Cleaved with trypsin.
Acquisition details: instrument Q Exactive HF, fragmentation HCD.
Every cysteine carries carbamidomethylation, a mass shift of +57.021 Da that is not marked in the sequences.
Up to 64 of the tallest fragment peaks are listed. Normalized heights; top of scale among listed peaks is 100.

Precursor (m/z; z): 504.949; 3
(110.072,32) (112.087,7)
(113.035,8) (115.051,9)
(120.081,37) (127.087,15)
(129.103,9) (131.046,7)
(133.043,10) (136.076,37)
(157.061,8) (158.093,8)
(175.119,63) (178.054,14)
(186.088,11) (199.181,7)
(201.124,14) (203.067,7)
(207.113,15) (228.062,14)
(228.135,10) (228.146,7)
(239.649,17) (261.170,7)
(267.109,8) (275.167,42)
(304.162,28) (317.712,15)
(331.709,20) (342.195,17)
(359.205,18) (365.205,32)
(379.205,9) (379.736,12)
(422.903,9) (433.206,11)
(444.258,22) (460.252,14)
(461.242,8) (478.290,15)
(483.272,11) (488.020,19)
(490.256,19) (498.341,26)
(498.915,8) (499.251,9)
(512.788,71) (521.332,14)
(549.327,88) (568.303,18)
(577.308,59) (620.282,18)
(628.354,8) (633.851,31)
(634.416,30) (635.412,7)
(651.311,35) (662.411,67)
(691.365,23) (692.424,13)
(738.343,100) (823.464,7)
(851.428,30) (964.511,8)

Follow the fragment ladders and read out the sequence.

The precursor m/z of 504.949 at charge 3+ translates to a neutral mass of 1511.825 Da.

The y series goes from the C-terminus, and its starting value is water plus a proton (19.018):
y1 175.119: +156.101 = R
y2 304.162: +129.043 = E
y3 433.206: +129.044 = E
y5 651.311: +218.105 = a gap consistent with A + F
y6 738.343: +87.032 = S
y7 851.428: +113.085 = L/I
y8 964.511: +113.083 = L/I
Step from the final y ion to the whole peptide (MH+): 548.32 = a gap, not read here

Beginning at a proton (1.007), read the b ions from the N-terminus:
b2 228.146: +227.139 = a gap consistent with A + R, or L/I + N, or Q + V
b3 365.205: +137.059 = H
b4 478.290: +113.085 = L/I
b5 549.327: +71.037 = A
b6 662.411: +113.084 = L/I

The steps fix <gap 227.139>HLALLS<gap 218.105>EER, where a mass stands for residues that they leave open. Leu and Ile weigh the same, so both are written L.

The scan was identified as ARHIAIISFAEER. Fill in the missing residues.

AR weighs 227.138, for the gap of 227.139.
FA weighs 218.106, for the gap of 218.105.
Whole peptide: calculated 1511.821 Da, measured 1511.825.

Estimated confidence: 99%
What each peak is: 110.072: imm. H; 112.087: imm. R-NH3; 120.081: imm. F; 158.093: y1-NH3; 175.119: y1; 201.124: internal-IS; 228.146: b2; 239.649: b4++; 275.167: b5++; 304.162: y2; 331.709: b6++; 365.205: b3; 379.736: b7-NH3++; 433.206: y3; 478.290: b4; 521.332: a5; 549.327: b5; 634.416: a6; 651.311: y5; 662.411: b6; 738.343: y6; 851.428: y7; 964.511: y8